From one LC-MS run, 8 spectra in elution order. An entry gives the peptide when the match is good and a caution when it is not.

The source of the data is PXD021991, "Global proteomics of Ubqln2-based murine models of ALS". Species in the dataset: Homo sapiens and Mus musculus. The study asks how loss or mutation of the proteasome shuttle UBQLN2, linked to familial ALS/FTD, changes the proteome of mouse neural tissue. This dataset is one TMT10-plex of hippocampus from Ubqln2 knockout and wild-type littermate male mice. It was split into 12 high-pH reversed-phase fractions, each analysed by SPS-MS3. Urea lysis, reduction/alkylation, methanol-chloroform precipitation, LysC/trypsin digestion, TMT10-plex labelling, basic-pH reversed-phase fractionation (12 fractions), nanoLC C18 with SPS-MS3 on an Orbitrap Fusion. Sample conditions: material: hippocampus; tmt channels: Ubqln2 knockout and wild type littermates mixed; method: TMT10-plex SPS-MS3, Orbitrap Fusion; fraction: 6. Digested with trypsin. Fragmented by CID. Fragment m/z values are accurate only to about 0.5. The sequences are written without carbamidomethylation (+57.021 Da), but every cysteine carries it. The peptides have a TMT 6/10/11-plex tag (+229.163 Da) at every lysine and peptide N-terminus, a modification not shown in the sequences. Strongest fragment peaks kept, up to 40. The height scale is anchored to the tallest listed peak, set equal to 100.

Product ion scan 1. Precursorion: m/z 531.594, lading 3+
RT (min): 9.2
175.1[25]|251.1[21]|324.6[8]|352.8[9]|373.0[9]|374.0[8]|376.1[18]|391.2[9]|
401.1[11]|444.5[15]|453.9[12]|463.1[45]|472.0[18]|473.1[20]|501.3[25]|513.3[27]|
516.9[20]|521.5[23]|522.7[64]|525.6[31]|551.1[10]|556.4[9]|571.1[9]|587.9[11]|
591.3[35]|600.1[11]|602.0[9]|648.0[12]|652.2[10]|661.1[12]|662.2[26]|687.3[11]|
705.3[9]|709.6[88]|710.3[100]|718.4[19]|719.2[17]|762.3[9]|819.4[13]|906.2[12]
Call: RDSVSGGGPCTN(deam)R [very high]
PTMs: deamidation on N12
Chemical formula: C59[13C]4H106N21[15N]O24S
Bonds covered: 10 of 12
What each peak is:
710.3	b12²⁺
525.6	prec-H2O³⁺
175.1	y1
501.3	b2
251.1	b2²⁺
473.1	b8²⁺ or a2
819.4	y8
906.2	y9
453.9	y9²⁺
648.0	y5
687.3	b4
551.1	y4
652.2	b11²⁺
705.3	y6
762.3	y7
602.0	b10²⁺
391.2	y3
324.6	y5²⁺

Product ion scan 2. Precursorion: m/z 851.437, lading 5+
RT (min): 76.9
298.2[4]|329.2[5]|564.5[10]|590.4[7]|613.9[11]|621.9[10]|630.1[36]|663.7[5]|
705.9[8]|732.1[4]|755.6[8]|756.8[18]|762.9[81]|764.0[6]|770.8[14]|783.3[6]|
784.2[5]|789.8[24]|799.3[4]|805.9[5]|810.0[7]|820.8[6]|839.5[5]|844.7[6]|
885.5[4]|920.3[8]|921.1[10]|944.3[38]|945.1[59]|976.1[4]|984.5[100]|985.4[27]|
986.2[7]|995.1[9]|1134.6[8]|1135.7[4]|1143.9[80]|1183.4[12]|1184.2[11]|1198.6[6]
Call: VPQESKDPAEGN(deam)GAQPEATPGDGDKPEETQEK [moderate] or VPQESKDPAEGNGAQ(deam)PEATPGDGDKPEETQEK [very low] or VPQ(deam)ESKDPAEGNGAQPEATPGDGDKPEETQEK [very low]
Positional isomers that this scan does not fully resolve.
Protein match: Neutral alpha-glucosidase AB (Ganab, Q8BHN3)
Taxon: Mus musculus
What each peak is for the first candidate:
984.5	b15²⁺
762.9	y17³⁺
1143.9	y17²⁺
944.3	y13²⁺
770.8	b10²⁺
1183.4	b19²⁺
564.5	b6²⁺
621.9	b7²⁺
995.1	y14²⁺
1134.6	y17-H2O²⁺
920.3	b14²⁺
705.9	b9²⁺
810.0	y10²⁺
1198.6	y18-H2O²⁺
329.2	b1

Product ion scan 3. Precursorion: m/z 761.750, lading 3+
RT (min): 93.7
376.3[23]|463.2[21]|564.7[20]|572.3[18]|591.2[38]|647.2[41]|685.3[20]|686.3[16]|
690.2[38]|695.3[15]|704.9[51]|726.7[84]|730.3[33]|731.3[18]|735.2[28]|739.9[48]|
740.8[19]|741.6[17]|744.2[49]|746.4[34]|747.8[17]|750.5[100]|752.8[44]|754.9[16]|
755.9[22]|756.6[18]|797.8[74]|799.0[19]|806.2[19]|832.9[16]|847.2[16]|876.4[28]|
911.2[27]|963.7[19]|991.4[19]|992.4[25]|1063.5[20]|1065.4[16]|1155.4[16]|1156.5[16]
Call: SAALLLQNDHN(deam)ADVQSK [moderate] or SAALLLQN(deam)DHNADVQSK [very low]
Positional isomers that this scan does not fully resolve.
What each peak is for the first candidate:
797.8	b13²⁺
739.9	b12²⁺
647.2	b10²⁺
690.2	y4
591.2	y3
876.4	y6
911.2	b15²⁺
376.3	y1
755.9	prec-H2O³⁺
463.2	y2
564.7	y8²⁺
685.3	b5
991.4	y7
572.3	b4
847.2	b14²⁺ or y13-H2O²⁺
695.3	b11-H2O²⁺

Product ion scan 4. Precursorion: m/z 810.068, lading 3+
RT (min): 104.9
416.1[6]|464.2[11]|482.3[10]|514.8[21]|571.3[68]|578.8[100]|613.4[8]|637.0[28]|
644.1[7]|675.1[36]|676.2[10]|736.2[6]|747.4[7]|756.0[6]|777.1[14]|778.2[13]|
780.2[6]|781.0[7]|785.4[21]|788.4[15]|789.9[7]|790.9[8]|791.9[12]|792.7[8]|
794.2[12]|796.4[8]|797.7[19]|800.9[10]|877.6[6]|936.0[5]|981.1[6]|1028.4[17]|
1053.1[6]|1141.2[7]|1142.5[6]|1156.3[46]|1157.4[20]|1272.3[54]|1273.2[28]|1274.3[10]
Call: SVPQEEEIMPPSSLPSN(deam)NSR [low] or SVPQEEEIMPPSSLPSNN(deam)SR [very low]
Positional isomers that this scan does not fully resolve.
Protein match: Fragile X messenger ribonucleoprotein 1 (Fmr1, P35922)
Taxon: Mus musculus
What each peak is for the first candidate:
578.8	y11²⁺
571.3	b8²⁺
1272.3	b9
1156.3	y11
675.1	y6
1273.2	b9 iso1
637.0	b9²⁺
514.8	b7²⁺
1157.4	y11 iso1
1028.4	b7
788.4	y7
777.1	b12²⁺
676.2	y6 iso1
644.1	y12²⁺
416.1	b2
877.6	b14²⁺

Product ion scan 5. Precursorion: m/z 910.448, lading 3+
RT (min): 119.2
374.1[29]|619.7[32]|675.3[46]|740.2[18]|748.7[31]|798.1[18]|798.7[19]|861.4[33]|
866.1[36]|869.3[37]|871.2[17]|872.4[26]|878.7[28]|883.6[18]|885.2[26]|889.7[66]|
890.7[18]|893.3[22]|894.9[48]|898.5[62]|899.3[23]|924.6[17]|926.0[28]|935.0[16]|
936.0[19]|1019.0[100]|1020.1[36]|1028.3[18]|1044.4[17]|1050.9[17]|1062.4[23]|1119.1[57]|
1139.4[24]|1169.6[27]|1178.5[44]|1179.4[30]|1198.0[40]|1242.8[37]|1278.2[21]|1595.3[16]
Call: PQPDGEASQVEEVDGTWSLTGAAR [high]
PTMs: only the fixed ones
Chemical formula: C113[13C]4H182N31[15N]O43
Bonds covered: 9 of 23
Protein match: 182 kDa tankyrase-1-binding protein (Tnks1bp1, P58871)
Taxon: Mus musculus
What each peak is:
1019.0	b17-H2O²⁺
1119.1	b19-H2O²⁺
675.3	y7
1178.5	b20²⁺
1198.0	b21-H2O²⁺
1242.8	b22²⁺
861.4	y8
619.7	b10²⁺
748.7	b12²⁺
374.1	y4
926.0	b16-H2O²⁺
1169.6	b20-H2O²⁺
1139.4	b9
1062.4	b18-H2O²⁺
1278.2	b23²⁺
798.7	b13²⁺
1028.3	b17²⁺
935.0	b16²⁺

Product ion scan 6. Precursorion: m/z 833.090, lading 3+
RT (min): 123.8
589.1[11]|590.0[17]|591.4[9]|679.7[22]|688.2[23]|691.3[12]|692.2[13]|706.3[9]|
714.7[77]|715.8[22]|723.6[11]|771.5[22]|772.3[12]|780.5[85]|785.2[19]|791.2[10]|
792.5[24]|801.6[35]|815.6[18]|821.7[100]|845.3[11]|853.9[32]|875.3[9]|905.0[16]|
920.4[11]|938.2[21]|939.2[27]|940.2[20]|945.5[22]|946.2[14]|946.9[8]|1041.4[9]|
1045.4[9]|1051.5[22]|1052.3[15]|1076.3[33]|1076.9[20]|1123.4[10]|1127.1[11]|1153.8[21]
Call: IVNDNPYGN(deam)GTAIFTTNGATAR [moderate]
What each peak is:
780.5	b13²⁺
714.7	b12-H2O²⁺
1076.3	b19²⁺
853.9	b14²⁺
688.2	b11²⁺
1051.5	y10
938.2	y9
785.2	b5
1052.3	y10 iso1
589.1	y6
791.2	y8
1045.4	b7

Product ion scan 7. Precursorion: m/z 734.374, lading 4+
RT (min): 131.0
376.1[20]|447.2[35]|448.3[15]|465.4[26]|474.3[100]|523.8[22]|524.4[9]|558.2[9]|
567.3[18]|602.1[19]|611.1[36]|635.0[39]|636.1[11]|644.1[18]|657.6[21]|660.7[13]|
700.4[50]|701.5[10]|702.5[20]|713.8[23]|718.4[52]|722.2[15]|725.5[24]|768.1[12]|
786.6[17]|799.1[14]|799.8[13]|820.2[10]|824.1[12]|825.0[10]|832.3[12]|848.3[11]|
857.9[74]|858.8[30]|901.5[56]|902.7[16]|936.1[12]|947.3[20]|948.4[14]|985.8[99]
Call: PGSNCSPAQSALSEVSSVPTNGMAK [high]
PTMs: only the fixed ones
Chemical formula: C116[13C]8H206N32[15N]2O43S2
Bonds covered: 9 of 24
Protein match: Ubiquitin-like modifier-activating enzyme 1 (Uba1, Q02053)
Taxon: Mus musculus
What each peak is:
474.3	y7²⁺
857.9	b15²⁺
901.5	b16²⁺
700.4	b12²⁺
635.0	y4
447.2	y2
523.8	y8²⁺
947.3	y7
376.1	y1
567.3	y9²⁺ or b4-H2O
448.3	y2 iso1
948.4	y7 iso1
832.3	b6
768.1	y13²⁺
636.1	y4 iso1

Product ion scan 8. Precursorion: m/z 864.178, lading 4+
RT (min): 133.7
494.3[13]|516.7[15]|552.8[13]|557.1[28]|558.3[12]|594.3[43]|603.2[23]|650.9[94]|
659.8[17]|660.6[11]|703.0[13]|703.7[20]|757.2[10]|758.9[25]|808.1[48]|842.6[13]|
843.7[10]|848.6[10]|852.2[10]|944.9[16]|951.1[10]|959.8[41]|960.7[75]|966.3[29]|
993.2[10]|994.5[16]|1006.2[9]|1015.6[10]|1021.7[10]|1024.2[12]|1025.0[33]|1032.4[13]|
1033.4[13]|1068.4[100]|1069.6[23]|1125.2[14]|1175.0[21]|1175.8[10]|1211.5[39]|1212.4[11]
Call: SDTQQSEVTLSEPSVLSSTSQFQAEPVEGR isolated at M+1 [low]
What each peak is:
1068.4	y20²⁺
959.8	y18²⁺
1211.5	b21²⁺
966.3	b16²⁺
557.1	y5
1175.0	y22²⁺
516.7	y9²⁺
1032.4	y9
1015.6	y19-H2O²⁺ or y9-NH3
757.2	y7